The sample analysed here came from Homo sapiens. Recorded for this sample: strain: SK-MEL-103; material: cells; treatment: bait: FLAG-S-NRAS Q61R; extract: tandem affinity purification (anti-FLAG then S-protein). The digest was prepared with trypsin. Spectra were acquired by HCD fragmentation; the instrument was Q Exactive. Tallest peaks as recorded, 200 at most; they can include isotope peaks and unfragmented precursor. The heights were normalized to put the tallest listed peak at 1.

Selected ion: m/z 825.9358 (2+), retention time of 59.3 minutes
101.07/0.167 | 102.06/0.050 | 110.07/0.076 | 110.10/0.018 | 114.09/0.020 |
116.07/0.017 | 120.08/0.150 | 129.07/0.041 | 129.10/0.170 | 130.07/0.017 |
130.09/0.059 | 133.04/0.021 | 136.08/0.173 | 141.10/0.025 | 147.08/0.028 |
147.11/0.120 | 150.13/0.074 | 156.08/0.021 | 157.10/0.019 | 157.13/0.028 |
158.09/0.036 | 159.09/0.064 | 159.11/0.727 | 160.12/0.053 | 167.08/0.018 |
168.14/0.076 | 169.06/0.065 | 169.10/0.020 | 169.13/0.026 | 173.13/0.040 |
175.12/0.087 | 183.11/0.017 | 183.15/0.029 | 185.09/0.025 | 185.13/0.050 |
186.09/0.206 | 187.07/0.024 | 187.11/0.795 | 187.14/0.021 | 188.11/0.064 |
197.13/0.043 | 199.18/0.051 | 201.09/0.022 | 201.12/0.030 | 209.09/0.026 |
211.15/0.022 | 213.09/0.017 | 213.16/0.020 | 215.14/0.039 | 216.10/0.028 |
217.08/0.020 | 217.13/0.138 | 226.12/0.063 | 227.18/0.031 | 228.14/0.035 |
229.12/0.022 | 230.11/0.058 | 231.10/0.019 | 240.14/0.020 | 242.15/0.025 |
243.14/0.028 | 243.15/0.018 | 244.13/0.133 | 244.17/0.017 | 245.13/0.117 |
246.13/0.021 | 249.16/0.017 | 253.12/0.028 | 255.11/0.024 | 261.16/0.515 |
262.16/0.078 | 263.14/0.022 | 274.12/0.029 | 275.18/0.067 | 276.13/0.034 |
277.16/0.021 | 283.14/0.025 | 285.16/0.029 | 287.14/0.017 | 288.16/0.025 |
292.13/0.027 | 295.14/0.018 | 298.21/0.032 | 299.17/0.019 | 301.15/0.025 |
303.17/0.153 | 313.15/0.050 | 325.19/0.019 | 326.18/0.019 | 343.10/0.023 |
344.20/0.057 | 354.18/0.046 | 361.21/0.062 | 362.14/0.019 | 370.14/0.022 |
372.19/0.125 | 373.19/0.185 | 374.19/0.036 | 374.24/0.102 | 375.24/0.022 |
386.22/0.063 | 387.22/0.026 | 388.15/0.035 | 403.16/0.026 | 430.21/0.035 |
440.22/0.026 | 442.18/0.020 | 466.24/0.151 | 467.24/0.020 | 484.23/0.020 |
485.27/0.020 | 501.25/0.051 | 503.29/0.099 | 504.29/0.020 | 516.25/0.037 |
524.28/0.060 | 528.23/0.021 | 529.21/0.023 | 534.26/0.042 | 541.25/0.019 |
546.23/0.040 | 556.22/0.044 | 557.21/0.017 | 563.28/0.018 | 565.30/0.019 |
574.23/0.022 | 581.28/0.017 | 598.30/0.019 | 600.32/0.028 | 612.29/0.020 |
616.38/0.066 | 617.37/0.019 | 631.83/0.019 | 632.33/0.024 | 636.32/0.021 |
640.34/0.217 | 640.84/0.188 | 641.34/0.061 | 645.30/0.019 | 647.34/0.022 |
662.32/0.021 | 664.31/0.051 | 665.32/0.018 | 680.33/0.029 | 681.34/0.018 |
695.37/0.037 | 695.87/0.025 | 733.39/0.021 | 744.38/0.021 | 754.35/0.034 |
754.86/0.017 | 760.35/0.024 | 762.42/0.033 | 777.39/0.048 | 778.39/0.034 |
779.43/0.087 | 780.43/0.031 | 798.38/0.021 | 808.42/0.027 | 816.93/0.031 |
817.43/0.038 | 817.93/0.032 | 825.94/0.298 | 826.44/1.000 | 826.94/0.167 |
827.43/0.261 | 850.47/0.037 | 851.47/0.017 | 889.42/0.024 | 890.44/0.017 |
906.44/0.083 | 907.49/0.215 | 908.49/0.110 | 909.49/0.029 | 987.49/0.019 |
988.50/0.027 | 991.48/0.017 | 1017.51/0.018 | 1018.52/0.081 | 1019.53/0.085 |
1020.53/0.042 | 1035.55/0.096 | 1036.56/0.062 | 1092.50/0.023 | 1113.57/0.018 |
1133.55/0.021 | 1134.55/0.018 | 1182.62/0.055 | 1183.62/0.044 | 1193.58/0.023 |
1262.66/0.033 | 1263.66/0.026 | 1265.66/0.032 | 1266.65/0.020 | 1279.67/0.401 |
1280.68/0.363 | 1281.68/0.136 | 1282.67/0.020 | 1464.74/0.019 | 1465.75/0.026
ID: SVGQPFQGAYLEINK (99%)
Mods: none | Molecular formula: C75H115N19O23 | Error: +9.5 ppm | Protein's organism: Homo sapiens | Neutral mass: 1649.857 Da | Residues the ladder does not order: S1-V2, Y10-L11
Peak identities: b2 187.11, a2 159.11, y2 261.16, y11 1279.67, y11 M+1 1280.68, p++ 825.94, y11++ 640.34, y8 907.49, int(GQ) 186.09, y11++ M+1 640.84, int(QPF) 373.19, immonium Y 136.08, y1-H2O 129.10, immonium Q 101.07, immonium F 120.08, int(PF-CO) 217.13, y11 M+2 1281.68, b3 244.13, b4 372.19, y1 147.11, int(PF) 245.13, y8 M+1 908.49, y3 374.24, y4 503.29, y9 1035.55, y6 779.43, y9-NH3 M+1 1019.53, y9-NH3 1018.52, y2 M+1 262.16, b2 M+1 188.11, b3-H2O 226.12, y9 M+1 1036.56, y11++ M+2 641.34, y1-NH3 130.09, a4 344.20, y10 1182.62, a2 M+1 160.12, int(PFQGAY) 664.31, int(QPFQ) 501.25, immonium E 102.06, b4-H2O 354.18, y10 M+1 1183.62, y9-NH3 M+2 1020.53, int(GA) 129.07, int(LE-CO) 215.14, p-H2O++ M+1 817.43, y7 850.47, y12-H2O++ 695.37, int(GQ-CO) 158.09, int(QPF) M+1 374.19, int(GQPF) 430.21, int(IN) 228.14, int(FQ) 276.13, y6 M+1 780.43, p-H2O++ 816.93, int(VGQ) 285.16, int(LE) 243.14, int(GAY) 292.13, y13 M+1 1465.75, y12-H2O++ M+1 695.87, int(GQP) 283.14, y11-NH3++ M+1 632.33, y3 M+1 375.24, int(PF) M+1 246.13, b7 744.38, int(YL) 277.16, b2-H2O 169.10, y4-H2O 485.27, y4 M+1 504.29, y11-NH3++ 631.83, int(VG) 157.10, b6-H2O 598.30, y13 1464.74, y2-H2O 243.15, int(YL-CO) 249.16